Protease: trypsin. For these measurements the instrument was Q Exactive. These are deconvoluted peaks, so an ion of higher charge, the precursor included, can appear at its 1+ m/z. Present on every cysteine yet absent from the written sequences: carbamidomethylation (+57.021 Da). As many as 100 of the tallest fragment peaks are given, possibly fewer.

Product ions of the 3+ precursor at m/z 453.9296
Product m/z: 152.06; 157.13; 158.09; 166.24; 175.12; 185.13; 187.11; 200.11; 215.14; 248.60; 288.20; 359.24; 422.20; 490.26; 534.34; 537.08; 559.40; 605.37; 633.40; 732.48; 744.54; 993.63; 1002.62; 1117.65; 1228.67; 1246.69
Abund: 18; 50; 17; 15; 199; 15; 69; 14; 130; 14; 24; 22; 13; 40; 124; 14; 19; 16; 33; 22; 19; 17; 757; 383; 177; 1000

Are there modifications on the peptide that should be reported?
None.

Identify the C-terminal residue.
It is arginine (R).

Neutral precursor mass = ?
It comes to 1358.767 Da, via (m/z − 1.00728) × 3.

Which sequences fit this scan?
IEDNRVVFVLR 99%

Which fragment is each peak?
158.09: y1-NH3, 175.12: y1, 215.14: a2, 288.20: y2, 534.34: y4, 633.40: y5, 732.48: y6, 1002.62: y8, 1117.65: y9, 1228.67: y10-H2O, 1246.69: y10